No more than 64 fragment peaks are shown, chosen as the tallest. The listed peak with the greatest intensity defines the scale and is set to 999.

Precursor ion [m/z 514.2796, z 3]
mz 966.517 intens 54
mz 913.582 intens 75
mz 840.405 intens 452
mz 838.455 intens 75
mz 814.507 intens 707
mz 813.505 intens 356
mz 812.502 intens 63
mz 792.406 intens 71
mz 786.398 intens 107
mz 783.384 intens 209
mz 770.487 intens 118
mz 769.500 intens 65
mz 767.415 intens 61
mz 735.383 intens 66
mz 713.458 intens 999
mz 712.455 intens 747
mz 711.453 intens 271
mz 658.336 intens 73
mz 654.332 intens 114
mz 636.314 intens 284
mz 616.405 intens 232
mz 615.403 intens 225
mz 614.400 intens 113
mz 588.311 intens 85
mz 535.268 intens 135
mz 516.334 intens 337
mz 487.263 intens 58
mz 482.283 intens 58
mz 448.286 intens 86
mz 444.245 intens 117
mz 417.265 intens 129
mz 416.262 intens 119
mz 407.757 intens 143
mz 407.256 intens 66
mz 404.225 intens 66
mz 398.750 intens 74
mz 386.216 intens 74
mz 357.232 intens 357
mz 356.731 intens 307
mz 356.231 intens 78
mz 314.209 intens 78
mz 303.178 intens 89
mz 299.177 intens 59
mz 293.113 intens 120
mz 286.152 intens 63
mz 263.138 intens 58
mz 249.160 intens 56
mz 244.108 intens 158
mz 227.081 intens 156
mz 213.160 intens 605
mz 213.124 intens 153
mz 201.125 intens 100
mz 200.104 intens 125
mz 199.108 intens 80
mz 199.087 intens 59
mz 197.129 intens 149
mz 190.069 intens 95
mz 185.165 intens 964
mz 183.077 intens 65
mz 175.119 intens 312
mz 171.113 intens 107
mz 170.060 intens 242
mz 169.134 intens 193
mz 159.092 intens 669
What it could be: {"AQVYIQAIGN[Deamidated]LGHR": 0.85}
Modified residues: deamidation on N10 | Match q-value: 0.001
Assignments: 175.119 is y1 +R | 482.283 is y4 +LGH | 654.332 is y6 +GN[Deamidated] | 767.415 is y7 +I | 838.455 is y8 +A | 966.517 is y9 +Q | 200.104 is b2 +AQ | 299.177 is b3 +V | 183.077 is b2-NH3

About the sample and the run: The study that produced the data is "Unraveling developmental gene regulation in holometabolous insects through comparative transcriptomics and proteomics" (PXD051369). The origin of the sample is Bombyx mori. Peptides were produced with trypsin as the protease. Spectra were recorded on Orbitrap Exploris 480 using HCD fragmentation.